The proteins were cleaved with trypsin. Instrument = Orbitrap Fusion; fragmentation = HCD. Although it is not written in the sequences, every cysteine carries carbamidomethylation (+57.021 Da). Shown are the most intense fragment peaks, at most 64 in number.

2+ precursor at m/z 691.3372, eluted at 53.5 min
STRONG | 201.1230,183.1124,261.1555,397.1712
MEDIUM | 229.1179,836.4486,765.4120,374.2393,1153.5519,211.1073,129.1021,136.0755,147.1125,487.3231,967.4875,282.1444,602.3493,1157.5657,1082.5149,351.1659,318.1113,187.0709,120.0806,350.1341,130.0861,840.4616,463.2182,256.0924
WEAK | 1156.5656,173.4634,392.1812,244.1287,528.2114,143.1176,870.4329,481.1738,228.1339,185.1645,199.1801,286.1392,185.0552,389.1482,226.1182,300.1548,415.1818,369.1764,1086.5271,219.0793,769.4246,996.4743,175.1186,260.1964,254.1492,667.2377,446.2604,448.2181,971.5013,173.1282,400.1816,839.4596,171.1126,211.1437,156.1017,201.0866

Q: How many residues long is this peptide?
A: Peptide length = 12 residues.

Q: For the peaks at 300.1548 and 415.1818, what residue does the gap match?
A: The spacing comes out at 115.0270. That corresponds to aspartate (D), residue mass 115.0269.

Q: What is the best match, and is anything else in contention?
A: EVADMAYDIINK 0.99

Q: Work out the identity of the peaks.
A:
129.1021: y1-18
130.0861: y1-17
136.0755: Y immonium
143.1176: internal VA-28
147.1125: y1
171.1126: internal VA
187.0709: internal AD
201.1230: a2
211.1073: b2-18
228.1339: internal IN
229.1179: b2
244.1287: y2-17
261.1555: y2
282.1444: b3-18
286.1392: internal VAD
300.1548: b3
318.1113: internal ADM
350.1341: internal AYD
374.2393: y3
389.1482: internal ADMA
392.1812: internal YDI
397.1712: b4-18
415.1818: b4
463.2182: internal AYDI
481.1738: internal DMAY
487.3231: y4
528.2114: b5-18
602.3493: y5
765.4120: y6
836.4486: y7
967.4875: y8
1082.5149: y9
1153.5519: y10